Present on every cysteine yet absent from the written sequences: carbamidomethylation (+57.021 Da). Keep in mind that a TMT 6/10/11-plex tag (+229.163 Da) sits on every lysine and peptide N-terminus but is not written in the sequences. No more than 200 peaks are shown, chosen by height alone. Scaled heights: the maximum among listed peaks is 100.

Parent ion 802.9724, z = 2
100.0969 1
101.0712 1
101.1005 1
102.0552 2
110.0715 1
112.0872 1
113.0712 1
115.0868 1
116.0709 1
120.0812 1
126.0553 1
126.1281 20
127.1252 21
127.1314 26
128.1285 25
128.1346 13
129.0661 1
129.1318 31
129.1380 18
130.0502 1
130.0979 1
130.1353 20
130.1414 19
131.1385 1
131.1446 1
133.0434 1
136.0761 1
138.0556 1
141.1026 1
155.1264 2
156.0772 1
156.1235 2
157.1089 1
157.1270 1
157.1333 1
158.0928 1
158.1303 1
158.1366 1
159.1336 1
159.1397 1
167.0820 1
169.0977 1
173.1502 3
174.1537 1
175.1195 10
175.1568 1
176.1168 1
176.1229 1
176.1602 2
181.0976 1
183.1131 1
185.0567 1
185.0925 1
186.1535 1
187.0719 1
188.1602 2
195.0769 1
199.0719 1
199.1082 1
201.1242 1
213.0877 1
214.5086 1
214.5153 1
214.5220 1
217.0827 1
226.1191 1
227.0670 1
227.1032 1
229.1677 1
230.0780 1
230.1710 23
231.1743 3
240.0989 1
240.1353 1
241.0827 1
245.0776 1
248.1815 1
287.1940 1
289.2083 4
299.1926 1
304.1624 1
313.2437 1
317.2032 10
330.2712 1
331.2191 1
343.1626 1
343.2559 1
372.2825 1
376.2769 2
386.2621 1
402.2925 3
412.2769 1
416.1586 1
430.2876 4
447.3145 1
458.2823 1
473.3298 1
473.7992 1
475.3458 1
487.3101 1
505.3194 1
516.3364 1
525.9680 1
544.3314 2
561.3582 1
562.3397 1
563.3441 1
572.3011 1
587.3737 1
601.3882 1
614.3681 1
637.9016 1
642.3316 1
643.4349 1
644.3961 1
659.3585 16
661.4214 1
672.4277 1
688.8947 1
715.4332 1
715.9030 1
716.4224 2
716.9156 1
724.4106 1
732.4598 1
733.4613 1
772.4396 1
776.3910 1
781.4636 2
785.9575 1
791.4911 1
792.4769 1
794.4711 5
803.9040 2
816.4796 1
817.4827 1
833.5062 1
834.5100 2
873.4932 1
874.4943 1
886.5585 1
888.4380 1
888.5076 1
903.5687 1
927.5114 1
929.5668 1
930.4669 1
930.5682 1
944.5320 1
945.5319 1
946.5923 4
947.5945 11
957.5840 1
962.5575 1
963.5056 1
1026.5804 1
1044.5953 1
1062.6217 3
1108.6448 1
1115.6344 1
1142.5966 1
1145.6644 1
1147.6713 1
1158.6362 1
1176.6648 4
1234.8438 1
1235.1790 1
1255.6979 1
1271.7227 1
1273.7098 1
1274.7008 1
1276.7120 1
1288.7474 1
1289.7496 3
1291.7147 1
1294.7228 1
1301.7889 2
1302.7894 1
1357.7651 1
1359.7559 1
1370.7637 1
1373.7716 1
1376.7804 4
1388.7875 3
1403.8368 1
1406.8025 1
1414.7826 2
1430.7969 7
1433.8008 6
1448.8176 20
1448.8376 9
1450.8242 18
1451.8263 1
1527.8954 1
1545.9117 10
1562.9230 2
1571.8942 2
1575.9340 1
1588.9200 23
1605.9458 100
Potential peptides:
* SLNDITAKER | 0.99
PTMs: only the fixed ones; Formula: C63[13C]8H123N17[15N]2O22; Theoretical neutral mass: 1603.9299 Da; Precursor error: +0.2 ppm; Share of listed intensity explained: 49%; Cleavages seen: 9 of 9; Protein match: ATP synthase peripheral stalk subunit OSCP, mitochondrial (ATP5PO, P48047); Organism: Homo sapiens; Measured neutral mass: 1603.930 Da
Assignments:
175.1195: y1
304.1624: y2
661.4214: y3
732.4598: y4
833.5062: y5
946.5923: y6
473.7992: y6++
1288.7474: y9
317.2032: b1
430.2876: b2
544.3314: b3
659.3585: b4
772.4396: b5
873.4932: b6
944.5320: b7
1301.7889: b8
157.1089: y1-H2O
158.0928: y1-NH3
644.3961: y3-NH3
715.4332: y4-NH3
816.4796: y5-NH3
929.5668: y6-NH3
1044.5953: y7-NH3
1158.6362: y8-NH3
1271.7227: y9-NH3
412.2769: b2-H2O
642.3316: b4-NH3
289.2083: a1
402.2925: a2
516.3364: a3
102.0552: imm E
112.0872: imm R-NH3
230.1710: whole tag
126.1281: reporter ion
127.1252: reporter ion
127.1314: reporter ion
128.1285: reporter ion
128.1346: reporter ion
129.1318: reporter ion
129.1380: reporter ion
130.1353: reporter ion
130.1414: reporter ion
131.1385: reporter ion
131.1446: reporter ion
176.1229: y1 13C
231.1743: whole tag 13C
1302.7894: b8 13C

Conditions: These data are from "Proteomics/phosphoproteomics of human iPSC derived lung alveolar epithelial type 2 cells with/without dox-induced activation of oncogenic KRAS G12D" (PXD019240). The sample was sourced from Homo sapiens. Proteins were digested with trypsin. Data acquired on Q Exactive HF-X. Processing: isotope clusters collapsed and converted to charge 1; other peaks left as measured.